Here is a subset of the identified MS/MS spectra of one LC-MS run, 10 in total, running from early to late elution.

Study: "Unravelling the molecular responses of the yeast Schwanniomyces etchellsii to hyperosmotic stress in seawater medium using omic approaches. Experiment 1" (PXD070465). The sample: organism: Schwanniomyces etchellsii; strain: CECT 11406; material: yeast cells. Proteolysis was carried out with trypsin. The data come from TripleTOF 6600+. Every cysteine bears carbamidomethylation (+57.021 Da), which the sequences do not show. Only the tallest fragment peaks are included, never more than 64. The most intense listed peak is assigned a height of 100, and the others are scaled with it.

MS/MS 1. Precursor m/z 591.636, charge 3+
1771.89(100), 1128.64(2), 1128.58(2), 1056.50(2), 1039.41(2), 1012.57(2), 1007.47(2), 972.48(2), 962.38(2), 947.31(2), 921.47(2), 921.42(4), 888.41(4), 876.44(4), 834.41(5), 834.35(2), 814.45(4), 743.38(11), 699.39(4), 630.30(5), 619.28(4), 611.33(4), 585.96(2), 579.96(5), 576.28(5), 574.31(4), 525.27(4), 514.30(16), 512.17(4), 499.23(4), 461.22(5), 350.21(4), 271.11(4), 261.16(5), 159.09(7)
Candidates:
* WTNKDKDADGKPLER (confidence 0.90)
Precursor neutral mass: 1771.886 Da
Peak labels:
| m/z | ion |
|---|---|
| 514.30 | y4+ |
| 743.38 | y13++ |
| 159.09 | immonium W |
| 630.30 | b11++ |
| 350.21 | y6++ |
| 814.45 | y7+ |
| 888.41 | b7+ |
| 585.96 | precursor-NH3+++ |
| 1128.58 | y10+ |

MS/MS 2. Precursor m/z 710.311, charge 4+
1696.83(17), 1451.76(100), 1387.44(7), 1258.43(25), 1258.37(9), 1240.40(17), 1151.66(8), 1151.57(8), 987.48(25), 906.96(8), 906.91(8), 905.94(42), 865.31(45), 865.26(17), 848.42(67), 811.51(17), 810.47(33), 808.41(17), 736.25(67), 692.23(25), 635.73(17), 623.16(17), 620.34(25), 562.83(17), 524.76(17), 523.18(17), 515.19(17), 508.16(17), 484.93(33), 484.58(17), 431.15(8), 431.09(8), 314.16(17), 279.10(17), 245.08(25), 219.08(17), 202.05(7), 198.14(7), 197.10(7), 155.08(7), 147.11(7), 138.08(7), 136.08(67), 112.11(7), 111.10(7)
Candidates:
* AM[Oxidation]CEDLEYDDEPDDEGKPQKRPGK (confidence 0.90)
Precursor neutral mass: 2837.215 Da
Peak labels:
| m/z | ion |
|---|---|
| 1451.76 | y13+ |
| 136.08 | immonium Y |
| 736.25 | b6+ |
| 848.42 | y15++ |
| 865.31 | b7+ |
| 905.94 | y16++ |
| 245.08 | ED internal |
| 620.34 | y11++ |
| 1258.43 | b10+ |
| 219.08 | b2+ |
| 279.10 | YD internal |
| 484.58 | y13+++ |
| 508.16 | b4+ |
| 562.83 | y10++ |
| 1240.40 | b10-H2O+ |
| 1387.44 | b11+ |
| 155.08 | b2-CH4SO+ |

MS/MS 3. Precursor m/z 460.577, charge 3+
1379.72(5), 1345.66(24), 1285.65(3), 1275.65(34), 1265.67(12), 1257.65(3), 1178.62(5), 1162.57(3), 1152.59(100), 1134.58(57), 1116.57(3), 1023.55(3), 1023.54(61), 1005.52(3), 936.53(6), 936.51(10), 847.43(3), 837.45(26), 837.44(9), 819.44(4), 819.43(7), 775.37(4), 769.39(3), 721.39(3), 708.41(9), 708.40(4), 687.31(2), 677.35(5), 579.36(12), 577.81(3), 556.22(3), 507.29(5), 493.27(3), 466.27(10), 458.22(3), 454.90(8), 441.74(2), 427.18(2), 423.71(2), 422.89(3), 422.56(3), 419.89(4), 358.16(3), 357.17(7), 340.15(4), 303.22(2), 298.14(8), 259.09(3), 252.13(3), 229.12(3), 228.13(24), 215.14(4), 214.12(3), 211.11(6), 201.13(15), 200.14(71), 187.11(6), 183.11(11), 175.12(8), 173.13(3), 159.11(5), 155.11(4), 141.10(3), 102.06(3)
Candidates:
* NLESVEELYKR (confidence 0.99)
Precursor neutral mass: 1378.709 Da
Peak labels:
| m/z | ion |
|---|---|
| 1152.59 | y9+ |
| 200.14 | a2+ |
| 1134.58 | y9-H2O+ |
| 837.45 | y6+ |
| 228.13 | b2+ |
| 579.36 | y4+ |
| 1265.67 | y10+ |
| 936.51 | y7+ |
| 466.27 | y3+ |
| 708.41 | y5+ |
| 175.12 | y1+ |
| 454.90 | precursor-NH3+++ |
| 357.17 | b3+ |
| 819.43 | y6-H2O+ |
| 187.11 | SV internal |
| 211.11 | b2-NH3+ |
| 159.11 | SV-CO internal |
| 1379.72 | precursor+ |
| 340.15 | b3-NH3+ |
| 229.12 | VE internal |
| 102.06 | immonium E |
| 422.89 | y10+++ M+1 |
| 1005.52 | y8-H2O+ |
| 422.56 | y10+++ |
| 358.16 | VEE internal |
| 1023.55 | y8+ |
| 427.18 | b4-NH3+ |
| 303.22 | y2+ |

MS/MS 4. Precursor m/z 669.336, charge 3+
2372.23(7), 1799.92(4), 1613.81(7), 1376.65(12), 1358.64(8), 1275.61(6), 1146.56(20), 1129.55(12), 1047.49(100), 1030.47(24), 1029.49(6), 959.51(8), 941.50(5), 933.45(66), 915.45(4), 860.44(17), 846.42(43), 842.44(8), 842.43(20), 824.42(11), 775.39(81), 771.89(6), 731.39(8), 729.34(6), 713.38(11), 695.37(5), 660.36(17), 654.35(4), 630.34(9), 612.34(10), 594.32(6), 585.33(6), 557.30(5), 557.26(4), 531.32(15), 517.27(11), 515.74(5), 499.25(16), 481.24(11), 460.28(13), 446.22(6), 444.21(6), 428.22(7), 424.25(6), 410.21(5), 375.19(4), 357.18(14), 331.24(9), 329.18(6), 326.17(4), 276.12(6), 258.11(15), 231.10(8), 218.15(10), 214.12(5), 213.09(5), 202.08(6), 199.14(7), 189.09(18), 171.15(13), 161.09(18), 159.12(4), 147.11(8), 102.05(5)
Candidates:
* TSSVAALTEVNSADEAELAK (confidence 0.99)
Precursor neutral mass: 2004.986 Da
Peak labels:
| m/z | ion |
|---|---|
| 1047.49 | y10+ |
| 775.39 | y7+ |
| 933.45 | y9+ |
| 846.42 | y8+ |
| 1030.47 | y10-NH3+ |
| 842.43 | b9-H2O+ |
| 1146.56 | y11+ |
| 189.09 | b2+ |
| 161.09 | a2+ |
| 660.36 | y6+ |
| 860.44 | b9+ |
| 499.25 | b6-H2O+ |
| 258.11 | b3-H2O+ |
| 531.32 | y5+ |
| 460.28 | y4+ |
| 1129.55 | y11-NH3+ |
| 1376.65 | y13+ |
| 517.27 | b6+ |
| 713.38 | b8-H2O+ |
| 612.34 | b7-H2O+ |
| 218.15 | y2+ |
| 630.34 | b7+ |
| 331.24 | y3+ |
| 959.51 | b10+ |
| 1358.64 | y13-H2O+ |
| 731.39 | b8+ |
| 147.11 | y1+ |
| 231.10 | TE internal |
| 428.22 | b5-H2O+ |
| 1613.81 | y16-H2O+ |
| 329.18 | SVAA internal |
| 446.22 | b5+ |
| 444.21 | TEVN internal |
| 771.89 | y15-H2O++ |
| 1275.61 | y12+ |
| 202.08 | NS internal |
| 276.12 | b3+ |
| 1029.49 | y10-H2O+ |
| 515.74 | y10-NH3++ |
| 214.12 | VN internal |
| 941.50 | b10-H2O+ |
| 375.19 | b4+ |
| 915.45 | y9-H2O+ |
| 1799.92 | y18-H2O+ |

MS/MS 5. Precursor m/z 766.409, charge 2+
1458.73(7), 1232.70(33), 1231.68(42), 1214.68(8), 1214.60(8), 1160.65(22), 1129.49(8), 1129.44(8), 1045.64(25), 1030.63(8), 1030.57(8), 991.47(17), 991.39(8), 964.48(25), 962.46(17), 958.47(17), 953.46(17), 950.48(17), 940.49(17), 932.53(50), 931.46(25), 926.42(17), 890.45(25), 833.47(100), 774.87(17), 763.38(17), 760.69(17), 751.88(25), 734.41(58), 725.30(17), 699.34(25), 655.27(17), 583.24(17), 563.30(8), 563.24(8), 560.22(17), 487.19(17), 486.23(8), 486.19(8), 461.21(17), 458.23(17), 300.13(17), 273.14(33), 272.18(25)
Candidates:
* NWADLVVATQSTVK (confidence 0.90)
Precursor neutral mass: 1530.803 Da
Peak labels:
| m/z | ion |
|---|---|
| 833.47 | y8+ |
| 734.41 | y7+ |
| 932.53 | y9+ |
| 1231.68 | y12+ |
| 273.14 | a2+ |
| 699.34 | b6+ |
| 1045.64 | y10+ |
| 1160.65 | y11+ |
| 487.19 | b4+ |
| 953.46 | b9-NH3+ |
| 1214.68 | y12-NH3+ |

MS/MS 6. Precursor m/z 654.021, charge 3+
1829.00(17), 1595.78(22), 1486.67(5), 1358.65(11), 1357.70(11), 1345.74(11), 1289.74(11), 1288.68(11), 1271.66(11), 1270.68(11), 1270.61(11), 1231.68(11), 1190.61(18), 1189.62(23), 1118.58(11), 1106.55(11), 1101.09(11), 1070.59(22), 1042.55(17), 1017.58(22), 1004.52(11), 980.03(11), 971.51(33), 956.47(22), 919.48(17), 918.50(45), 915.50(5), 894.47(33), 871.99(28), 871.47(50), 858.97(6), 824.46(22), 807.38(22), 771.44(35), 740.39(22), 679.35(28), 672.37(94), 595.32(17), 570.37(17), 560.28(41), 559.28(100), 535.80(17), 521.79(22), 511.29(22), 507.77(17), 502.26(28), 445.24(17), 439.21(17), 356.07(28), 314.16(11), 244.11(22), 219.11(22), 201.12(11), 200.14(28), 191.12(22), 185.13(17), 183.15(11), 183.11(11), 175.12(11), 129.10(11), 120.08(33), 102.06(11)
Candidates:
* AFPDGKIDVVFVLGGPGSGK (confidence 0.90)
Precursor neutral mass: 1959.041 Da
Peak labels:
| m/z | ion |
|---|---|
| 559.28 | y7+ |
| 672.37 | y8+ |
| 871.47 | y18++ |
| 918.50 | y10+ |
| 771.44 | y9+ |
| 120.08 | immonium F |
| 502.26 | y6+ |
| 1189.62 | b11+ |
| 191.12 | a2+ |
| 511.29 | PDGKI internal |
| 1017.58 | y11+ |
| 445.24 | y5+ |
| 595.32 | b11++ |
| 1042.55 | b10+ |
| 129.10 | y1-H2O+ |
| 1231.68 | y13+ |
| 1270.68 | b12-H2O+ |
| 1271.66 | b12-NH3+ |
| 1288.68 | b12+ |

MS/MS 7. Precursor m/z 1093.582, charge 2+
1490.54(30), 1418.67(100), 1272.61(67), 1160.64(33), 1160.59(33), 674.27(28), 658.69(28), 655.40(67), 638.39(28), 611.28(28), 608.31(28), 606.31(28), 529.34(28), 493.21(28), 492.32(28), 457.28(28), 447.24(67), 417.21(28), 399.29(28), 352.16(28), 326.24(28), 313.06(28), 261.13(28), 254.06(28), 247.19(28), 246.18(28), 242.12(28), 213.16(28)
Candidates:
* VLLDTLLEEQQIDSAASNVK (confidence 0.90)
Precursor neutral mass: 2185.149 Da
Peak labels:
| m/z | ion |
|---|---|
| 1418.67 | y13+ |
| 655.40 | b6+ |
| 1272.61 | y12-NH3+ |
| 1160.59 | y11+ |
| 213.16 | b2+ |
| 246.18 | y2+ |
| 326.24 | b3+ |

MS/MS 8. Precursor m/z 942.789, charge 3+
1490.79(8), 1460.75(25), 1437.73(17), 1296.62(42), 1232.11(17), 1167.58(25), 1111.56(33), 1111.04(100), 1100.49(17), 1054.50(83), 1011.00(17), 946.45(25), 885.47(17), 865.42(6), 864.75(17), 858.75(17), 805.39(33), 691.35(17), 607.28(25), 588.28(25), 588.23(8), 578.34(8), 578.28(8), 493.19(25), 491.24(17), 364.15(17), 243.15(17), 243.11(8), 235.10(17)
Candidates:
* YAEEIISECAEAWDKLIKGEAADSK (confidence 0.90)
Precursor neutral mass: 2825.345 Da
Peak labels:
| m/z | ion |
|---|---|
| 1111.04 | y20++ |
| 1054.50 | y19++ |
| 1296.62 | y23++ |
| 805.39 | y8+ |
| 493.19 | b4+ |
| 588.28 | b5-H2O+ |
| 946.45 | y17++ |
| 1167.58 | y21++ |
| 1460.75 | y13+ |
| 1232.11 | y22++ |
| 364.15 | b3+ |
| 491.24 | y5+ |
| 1011.00 | y18++ |

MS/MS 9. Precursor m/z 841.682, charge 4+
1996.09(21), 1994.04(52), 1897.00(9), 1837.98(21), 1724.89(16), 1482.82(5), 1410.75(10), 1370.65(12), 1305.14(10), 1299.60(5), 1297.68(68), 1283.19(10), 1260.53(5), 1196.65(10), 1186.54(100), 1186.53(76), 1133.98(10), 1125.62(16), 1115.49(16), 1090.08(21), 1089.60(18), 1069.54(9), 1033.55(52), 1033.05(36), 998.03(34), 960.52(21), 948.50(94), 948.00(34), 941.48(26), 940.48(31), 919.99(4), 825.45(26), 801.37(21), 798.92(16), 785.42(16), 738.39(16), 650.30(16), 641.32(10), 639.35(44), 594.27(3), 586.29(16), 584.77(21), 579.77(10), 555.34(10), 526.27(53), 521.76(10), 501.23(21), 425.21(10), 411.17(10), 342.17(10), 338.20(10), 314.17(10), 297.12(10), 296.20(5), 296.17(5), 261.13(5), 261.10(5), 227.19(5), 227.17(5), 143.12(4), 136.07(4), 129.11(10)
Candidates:
* GFCHLSVGQEAIAVGIENAITKQDSVITSYR (confidence 0.99)
Precursor neutral mass: 3362.699 Da
Peak labels:
| m/z | ion |
|---|---|
| 1186.53 | b11+ |
| 1297.68 | y11+ |
| 526.27 | y4+ |
| 1033.55 | y19++ M+1 |
| 1994.04 | y18+ |
| 639.35 | y5+ |
| 1033.05 | y19++ |
| 948.00 | y17++ |
| 940.48 | y8+ |
| 825.45 | y7+ |
| 584.77 | b11-H2O++ |
| 801.37 | b7+ |
| 1837.98 | y16+ |
| 1089.60 | y20++ |
| 650.30 | b12++ |
| 1115.49 | b10+ |
| 1724.89 | y15+ |
| 1370.65 | b13+ |
| 425.21 | y3+ |
| 1196.65 | y10+ |
| 1305.14 | b25-NH3++ |
| 1410.75 | y12+ |
| 1299.60 | b12+ |
| 136.07 | immonium Y |

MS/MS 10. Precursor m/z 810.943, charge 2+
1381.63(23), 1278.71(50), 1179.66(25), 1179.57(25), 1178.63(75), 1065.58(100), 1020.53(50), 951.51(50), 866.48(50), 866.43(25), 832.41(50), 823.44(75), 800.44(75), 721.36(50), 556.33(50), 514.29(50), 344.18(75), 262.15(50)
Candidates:
* TEIVINQLVAMFSR (confidence 0.90)
Precursor neutral mass: 1619.871 Da
Peak labels:
| m/z | ion |
|---|---|
| 344.18 | b3+ |
| 823.44 | y7+ |
| 1178.63 | y10+ |
| 262.15 | y2+ |
| 556.33 | b5+ |
| 951.51 | y8+ |